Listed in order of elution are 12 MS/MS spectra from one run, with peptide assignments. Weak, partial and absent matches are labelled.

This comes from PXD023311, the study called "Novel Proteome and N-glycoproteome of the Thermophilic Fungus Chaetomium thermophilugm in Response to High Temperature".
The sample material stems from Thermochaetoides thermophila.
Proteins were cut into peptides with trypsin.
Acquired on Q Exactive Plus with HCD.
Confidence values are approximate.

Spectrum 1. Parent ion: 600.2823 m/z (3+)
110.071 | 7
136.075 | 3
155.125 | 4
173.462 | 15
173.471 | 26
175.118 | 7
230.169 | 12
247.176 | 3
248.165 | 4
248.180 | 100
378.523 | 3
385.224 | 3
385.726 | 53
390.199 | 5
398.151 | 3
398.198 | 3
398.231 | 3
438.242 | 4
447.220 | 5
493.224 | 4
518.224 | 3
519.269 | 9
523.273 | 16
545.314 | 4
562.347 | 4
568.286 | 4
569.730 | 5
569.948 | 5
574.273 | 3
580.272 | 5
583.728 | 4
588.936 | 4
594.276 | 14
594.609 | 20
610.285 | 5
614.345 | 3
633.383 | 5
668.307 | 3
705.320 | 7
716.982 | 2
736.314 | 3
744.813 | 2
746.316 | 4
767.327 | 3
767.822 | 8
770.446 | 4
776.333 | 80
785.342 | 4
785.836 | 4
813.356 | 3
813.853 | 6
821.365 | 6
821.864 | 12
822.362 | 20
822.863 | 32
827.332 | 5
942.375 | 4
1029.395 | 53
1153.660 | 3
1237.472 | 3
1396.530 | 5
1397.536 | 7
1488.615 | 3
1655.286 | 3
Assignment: no confident match

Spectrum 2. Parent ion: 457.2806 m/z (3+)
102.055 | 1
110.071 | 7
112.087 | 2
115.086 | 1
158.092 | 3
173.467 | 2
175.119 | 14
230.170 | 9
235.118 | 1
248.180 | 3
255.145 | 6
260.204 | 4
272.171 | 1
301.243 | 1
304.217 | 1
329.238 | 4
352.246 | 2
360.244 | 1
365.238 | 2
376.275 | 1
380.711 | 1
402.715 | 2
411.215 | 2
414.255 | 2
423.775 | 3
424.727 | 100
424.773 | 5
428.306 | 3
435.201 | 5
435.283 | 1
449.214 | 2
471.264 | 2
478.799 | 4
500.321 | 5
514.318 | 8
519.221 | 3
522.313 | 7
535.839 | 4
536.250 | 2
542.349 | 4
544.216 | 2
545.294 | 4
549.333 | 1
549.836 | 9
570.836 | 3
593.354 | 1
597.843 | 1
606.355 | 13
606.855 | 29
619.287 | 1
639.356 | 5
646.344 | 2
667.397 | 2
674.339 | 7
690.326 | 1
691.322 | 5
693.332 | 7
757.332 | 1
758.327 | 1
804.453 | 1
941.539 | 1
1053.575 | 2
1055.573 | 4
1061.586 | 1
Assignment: (tmt)-GSK(tmt)PAGAAPR
Confidence: 90%
Peak labels:
175.12  y1
272.17  y2
471.26  y5
639.36  y7
478.80  b6^2
514.32  b7^2
549.84  b8^2
158.09  y1-NH3
255.15  y2-NH3
112.09  Imm-R-NH3
230.17  tag ion

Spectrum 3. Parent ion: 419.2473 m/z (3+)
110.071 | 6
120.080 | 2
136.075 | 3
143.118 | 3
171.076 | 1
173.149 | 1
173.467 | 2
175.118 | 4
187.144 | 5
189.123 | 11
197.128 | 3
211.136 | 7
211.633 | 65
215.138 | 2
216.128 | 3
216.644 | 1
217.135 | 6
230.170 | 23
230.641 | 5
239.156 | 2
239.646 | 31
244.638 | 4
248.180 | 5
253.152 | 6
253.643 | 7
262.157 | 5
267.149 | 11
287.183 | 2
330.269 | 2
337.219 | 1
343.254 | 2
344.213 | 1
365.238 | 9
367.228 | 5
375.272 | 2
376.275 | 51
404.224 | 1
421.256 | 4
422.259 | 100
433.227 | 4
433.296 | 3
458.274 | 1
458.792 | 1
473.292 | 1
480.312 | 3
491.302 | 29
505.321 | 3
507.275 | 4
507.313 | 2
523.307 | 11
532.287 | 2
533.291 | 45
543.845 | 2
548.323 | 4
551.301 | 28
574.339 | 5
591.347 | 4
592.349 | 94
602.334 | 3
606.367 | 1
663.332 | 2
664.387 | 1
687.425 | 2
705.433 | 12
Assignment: (tmt)-YTGLSEK(tmt)
Confidence: 45%
Peak labels:
376.28  y1
505.32  y2
592.35  y3
705.43  y4
551.30  b3
664.39  b4
574.34  y3-H2O
687.43  y4-H2O
344.21  y4-H2O^2
533.29  b3-H2O
365.24  a1
523.31  a3
136.08  Imm-Y
230.17  tag ion

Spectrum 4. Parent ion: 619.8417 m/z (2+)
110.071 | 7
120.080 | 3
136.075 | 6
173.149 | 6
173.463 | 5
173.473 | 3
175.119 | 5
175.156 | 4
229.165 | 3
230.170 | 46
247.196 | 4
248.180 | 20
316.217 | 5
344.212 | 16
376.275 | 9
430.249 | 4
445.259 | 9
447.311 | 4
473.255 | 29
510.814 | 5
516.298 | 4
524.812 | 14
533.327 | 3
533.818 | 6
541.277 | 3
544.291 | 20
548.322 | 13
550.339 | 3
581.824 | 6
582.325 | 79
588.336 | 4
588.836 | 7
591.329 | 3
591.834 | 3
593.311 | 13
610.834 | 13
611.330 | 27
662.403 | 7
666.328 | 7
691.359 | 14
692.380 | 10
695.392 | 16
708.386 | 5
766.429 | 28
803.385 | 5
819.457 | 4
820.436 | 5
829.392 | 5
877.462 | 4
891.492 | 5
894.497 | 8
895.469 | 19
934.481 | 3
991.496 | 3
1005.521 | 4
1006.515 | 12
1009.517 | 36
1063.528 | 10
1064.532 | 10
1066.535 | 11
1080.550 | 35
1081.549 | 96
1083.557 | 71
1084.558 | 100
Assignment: (tmt)-NEAFK(tmt)DG
Confidence: 90%
Peak labels:
548.32  y3
695.39  y4
766.43  y5
895.47  y6
344.21  b1
473.26  b2
544.29  b3
691.36  b4
524.81  b5^2
582.33  b6^2
877.46  y6-H2O
316.22  a1
445.26  a2
516.30  a3
610.83  prec-H2O^2
611.33  prec-NH3^2
120.08  Imm-F
230.17  tag ion

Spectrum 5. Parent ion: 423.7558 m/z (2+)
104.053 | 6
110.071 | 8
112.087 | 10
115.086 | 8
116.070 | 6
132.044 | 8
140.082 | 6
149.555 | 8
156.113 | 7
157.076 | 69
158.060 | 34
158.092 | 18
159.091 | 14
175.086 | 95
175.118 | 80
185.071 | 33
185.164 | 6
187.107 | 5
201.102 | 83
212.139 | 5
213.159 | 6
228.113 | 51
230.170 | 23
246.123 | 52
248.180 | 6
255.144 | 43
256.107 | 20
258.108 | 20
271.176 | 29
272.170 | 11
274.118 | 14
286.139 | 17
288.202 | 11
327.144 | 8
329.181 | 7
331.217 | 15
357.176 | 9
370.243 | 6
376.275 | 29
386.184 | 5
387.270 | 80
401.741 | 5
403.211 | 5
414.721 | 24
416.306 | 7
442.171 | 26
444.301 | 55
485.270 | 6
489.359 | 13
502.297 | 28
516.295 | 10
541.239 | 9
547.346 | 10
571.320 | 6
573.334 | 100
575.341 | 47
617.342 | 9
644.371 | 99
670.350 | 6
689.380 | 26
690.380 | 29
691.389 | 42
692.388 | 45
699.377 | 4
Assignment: no peptide assigned

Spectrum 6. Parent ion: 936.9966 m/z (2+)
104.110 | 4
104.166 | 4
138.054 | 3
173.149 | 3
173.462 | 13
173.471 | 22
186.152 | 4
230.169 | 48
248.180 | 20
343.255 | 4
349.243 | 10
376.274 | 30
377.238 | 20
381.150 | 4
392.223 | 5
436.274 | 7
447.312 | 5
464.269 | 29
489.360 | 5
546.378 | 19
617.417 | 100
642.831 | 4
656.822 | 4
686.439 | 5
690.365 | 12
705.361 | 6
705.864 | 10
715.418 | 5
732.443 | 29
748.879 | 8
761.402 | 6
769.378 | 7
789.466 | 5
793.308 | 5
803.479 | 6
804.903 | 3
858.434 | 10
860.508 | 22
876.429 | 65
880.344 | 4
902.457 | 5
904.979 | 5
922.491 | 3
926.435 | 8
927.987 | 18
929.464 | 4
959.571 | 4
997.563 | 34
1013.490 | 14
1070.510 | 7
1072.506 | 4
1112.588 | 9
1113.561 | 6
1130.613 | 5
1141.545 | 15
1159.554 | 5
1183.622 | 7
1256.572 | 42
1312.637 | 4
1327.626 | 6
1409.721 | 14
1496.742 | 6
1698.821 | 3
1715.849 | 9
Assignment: none found

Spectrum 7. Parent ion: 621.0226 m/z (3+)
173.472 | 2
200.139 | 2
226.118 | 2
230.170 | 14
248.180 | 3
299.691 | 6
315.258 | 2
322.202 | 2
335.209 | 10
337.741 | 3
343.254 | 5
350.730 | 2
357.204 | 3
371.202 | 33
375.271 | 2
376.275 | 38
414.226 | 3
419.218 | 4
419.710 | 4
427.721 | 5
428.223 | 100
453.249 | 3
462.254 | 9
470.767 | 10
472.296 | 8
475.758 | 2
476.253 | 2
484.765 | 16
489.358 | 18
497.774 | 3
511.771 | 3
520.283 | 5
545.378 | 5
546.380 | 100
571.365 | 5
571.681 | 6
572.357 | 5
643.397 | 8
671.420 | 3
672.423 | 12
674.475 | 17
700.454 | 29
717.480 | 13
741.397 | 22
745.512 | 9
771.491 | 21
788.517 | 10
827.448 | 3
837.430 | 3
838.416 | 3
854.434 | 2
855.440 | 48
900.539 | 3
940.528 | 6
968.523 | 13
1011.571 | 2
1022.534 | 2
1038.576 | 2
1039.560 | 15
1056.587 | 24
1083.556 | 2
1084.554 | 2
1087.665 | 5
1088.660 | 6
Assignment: no peptide assigned

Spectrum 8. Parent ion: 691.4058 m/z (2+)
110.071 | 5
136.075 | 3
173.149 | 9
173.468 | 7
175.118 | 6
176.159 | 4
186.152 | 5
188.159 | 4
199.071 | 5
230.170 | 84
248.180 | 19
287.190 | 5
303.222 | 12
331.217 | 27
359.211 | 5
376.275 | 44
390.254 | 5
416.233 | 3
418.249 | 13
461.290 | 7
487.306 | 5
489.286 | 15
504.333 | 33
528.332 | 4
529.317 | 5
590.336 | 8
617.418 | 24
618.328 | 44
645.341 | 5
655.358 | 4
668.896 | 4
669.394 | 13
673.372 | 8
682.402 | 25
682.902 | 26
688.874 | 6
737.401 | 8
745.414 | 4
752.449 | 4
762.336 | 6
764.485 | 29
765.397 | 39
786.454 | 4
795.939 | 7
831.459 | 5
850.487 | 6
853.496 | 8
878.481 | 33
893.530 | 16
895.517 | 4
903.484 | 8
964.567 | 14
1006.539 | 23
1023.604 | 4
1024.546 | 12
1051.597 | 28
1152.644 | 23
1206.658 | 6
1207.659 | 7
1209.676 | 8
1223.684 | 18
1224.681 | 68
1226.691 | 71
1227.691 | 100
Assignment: (tmt)-TSAEFLQK(tmt)
Confidence: 90%
Peak labels:
376.28  y1
504.33  y2
617.42  y3
764.49  y4
893.53  y5
964.57  y6
1051.60  y7
331.22  b1
418.25  b2
489.29  b3
618.33  b4
765.40  b5
878.48  b6
1006.54  b7
487.31  y2-NH3
303.22  a1
390.25  a2
461.29  a3
590.34  a4
737.40  a5
850.49  a6
682.40  prec-H2O^2
230.17  tag ion
682.90  prec-H2O^2 iso1

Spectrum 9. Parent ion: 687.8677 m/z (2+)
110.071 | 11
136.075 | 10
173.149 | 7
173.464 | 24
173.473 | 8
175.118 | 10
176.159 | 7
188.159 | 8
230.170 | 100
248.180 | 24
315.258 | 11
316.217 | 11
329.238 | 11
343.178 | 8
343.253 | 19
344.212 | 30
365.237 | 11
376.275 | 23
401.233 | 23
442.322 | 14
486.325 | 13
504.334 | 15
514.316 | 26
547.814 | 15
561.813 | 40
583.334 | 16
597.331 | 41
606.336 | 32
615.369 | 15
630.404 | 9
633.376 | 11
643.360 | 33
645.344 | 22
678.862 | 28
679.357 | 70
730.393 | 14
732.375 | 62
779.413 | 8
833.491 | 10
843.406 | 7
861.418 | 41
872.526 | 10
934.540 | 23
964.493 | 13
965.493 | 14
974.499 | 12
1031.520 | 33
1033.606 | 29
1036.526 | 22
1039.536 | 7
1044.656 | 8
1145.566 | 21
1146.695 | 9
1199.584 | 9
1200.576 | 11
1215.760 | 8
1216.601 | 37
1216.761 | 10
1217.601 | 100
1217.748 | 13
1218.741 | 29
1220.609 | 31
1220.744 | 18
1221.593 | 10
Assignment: unknown
A peptide near this m/z would explain some peaks: (tmt)-IVTSIEQK(tmt)/2 at m/z 688.43, with y1 376.28, b2 442.32, y2 504.33, b4 630.40, y3 633.38, y5 833.49, b6 872.53, y6 934.54, y7 1033.61

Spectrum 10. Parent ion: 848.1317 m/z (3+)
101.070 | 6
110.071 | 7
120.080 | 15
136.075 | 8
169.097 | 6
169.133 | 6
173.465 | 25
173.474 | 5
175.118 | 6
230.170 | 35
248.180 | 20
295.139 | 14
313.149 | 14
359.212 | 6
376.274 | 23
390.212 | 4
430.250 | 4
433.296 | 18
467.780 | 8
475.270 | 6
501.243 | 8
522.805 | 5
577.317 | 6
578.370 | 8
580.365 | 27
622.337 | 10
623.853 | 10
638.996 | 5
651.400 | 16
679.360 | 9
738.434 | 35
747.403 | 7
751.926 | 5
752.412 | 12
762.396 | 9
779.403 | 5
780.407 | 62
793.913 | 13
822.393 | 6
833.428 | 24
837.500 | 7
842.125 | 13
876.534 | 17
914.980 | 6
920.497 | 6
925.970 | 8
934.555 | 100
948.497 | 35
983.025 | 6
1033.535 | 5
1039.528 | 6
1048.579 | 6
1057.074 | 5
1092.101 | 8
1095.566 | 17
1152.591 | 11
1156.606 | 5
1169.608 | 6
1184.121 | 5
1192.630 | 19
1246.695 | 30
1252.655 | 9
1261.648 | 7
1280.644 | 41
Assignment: not identified

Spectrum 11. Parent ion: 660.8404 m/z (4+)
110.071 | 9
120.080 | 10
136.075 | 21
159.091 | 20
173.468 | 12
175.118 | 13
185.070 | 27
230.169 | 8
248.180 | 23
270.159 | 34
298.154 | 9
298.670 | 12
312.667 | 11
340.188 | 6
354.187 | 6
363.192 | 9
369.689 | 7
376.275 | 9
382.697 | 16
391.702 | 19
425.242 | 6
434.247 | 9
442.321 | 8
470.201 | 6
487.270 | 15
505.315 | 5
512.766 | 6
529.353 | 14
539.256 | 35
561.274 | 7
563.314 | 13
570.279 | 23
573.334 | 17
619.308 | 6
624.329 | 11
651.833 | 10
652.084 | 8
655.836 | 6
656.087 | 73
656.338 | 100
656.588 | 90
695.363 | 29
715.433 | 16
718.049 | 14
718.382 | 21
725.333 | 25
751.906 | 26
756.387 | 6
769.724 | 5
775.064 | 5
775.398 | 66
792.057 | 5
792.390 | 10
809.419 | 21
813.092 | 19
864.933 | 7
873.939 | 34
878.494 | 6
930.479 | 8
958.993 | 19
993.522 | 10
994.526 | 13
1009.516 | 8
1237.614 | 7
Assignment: not identified

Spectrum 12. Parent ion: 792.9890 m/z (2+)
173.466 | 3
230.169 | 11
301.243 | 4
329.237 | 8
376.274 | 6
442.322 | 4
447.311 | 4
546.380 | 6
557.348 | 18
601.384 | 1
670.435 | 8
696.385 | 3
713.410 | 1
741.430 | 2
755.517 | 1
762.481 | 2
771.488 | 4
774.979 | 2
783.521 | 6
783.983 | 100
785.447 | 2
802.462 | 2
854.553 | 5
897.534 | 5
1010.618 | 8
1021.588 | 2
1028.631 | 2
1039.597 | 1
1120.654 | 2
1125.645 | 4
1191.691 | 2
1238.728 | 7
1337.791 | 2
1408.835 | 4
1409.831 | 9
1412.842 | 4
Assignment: (tmt)-VIFVSFSTVK(tmt)
Confidence: 35%
Other contenders: (tmt)-QEGPVTVVVAK(tmt), probability 15%
Peak labels for the leading candidate:
376.27  y1
897.53  y6
329.24  b1
442.32  b2
1125.65  y8-H2O
1238.73  y9-H2O
1191.69  b9-H2O
301.24  a1
783.98  prec-H2O^2
230.17  tag ion